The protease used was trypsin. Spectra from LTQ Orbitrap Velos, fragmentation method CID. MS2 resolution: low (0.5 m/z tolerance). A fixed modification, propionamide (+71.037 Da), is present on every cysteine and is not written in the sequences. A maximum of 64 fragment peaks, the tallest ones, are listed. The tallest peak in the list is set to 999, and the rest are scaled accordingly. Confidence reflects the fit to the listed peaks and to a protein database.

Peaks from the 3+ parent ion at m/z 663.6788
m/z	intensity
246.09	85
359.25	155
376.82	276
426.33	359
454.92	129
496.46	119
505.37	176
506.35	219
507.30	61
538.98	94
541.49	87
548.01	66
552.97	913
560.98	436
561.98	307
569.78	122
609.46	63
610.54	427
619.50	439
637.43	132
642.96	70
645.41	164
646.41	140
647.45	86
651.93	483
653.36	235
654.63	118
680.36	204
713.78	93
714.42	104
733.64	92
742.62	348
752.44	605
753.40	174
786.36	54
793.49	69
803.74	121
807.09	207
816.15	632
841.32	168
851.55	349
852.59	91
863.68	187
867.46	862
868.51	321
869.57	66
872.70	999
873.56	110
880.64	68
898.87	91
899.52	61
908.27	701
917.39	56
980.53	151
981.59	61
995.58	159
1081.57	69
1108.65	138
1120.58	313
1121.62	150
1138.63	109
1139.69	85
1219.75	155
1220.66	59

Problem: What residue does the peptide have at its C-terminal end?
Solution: Arginine, i.e. R.

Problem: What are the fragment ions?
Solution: 246.09 is y2; 359.25 is y3; 506.35 is y4; 637.43 is y5; 867.46 is y7; 980.53 is y8; 1081.57 is y9; 541.49 is y9++; 1138.63 is y10; 569.78 is y10++; 917.39 is y18++; 653.36 is b7; 851.55 is b9; 426.33 is b9++; 454.92 is b10++; 505.37 is b11++; 742.62 is b15++; 816.15 is b16++; 872.70 is b17++; 908.27 is b18++; 496.46 is b11-H2O++; 552.97 is b12-H2O++; 733.64 is b15-H2O++; 807.09 is b16-H2O++; 863.68 is b17-H2O++; 376.82 is b8++ or y6++; 610.54 is b13-H2O++ or y11-H2O++; 619.50 is y11++ or b13++; 752.44 is y6 or b8; 507.30 is y4 13C; 852.59 is b9 13C; 981.59 is y8 13C; 1139.69 is y10 13C

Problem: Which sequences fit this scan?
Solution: RPGEAAAVVGTLDDMFIAR
Estimated confidence: 0.99

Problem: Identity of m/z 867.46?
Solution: m/z 867.46: y7, the last 7 residues (DDMFIAR), charge 1+.